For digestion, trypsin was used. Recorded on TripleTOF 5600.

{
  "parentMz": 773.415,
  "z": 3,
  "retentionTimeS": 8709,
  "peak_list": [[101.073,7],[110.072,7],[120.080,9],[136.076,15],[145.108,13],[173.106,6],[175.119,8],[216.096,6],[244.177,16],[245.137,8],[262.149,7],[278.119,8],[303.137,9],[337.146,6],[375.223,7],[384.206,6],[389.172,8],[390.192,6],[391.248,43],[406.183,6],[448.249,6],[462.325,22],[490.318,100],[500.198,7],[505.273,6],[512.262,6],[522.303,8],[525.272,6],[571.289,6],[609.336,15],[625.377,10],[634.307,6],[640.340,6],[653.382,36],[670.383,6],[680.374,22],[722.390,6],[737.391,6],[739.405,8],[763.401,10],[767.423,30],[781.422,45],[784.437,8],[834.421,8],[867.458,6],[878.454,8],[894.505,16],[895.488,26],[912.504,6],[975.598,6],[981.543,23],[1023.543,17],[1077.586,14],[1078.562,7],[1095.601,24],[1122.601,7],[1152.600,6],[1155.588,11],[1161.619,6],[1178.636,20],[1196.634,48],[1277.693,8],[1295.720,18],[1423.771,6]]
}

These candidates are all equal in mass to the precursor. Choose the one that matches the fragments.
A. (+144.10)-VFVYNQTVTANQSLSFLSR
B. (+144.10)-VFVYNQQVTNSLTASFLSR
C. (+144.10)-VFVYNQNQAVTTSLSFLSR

B
Matched fragment ions of the b and y series: 14 for A, 20 for B and 11 for C.

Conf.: secure, 99%
Peaks accounted for: [(101.073, "imm. Q"), (120.080, "imm. F"), (136.076, "imm. Y"), (175.119, "y1"), (244.177, "b1"), (262.149, "y2"), (391.248, "b2"), (462.325, "a3"), (490.318, "b3"), (505.273, "y4-NH3"), (522.303, "y4"), (609.336, "y5"), (653.382, "b4"), (680.374, "y6"), (763.401, "y7-H2O"), (767.423, "b5"), (781.422, "y7"), (878.454, "b6-NH3"), (894.505, "y8"), (895.488, "b6"), (981.543, "y9"), (1023.543, "b7"), (1077.586, "y10-H2O"), (1078.562, "y10-NH3"), (1095.601, "y10"), (1122.601, "b8"), (1178.636, "y11-H2O"), (1196.634, "y11"), (1277.693, "y12-H2O"), (1295.720, "y12"), (1423.771, "y13")]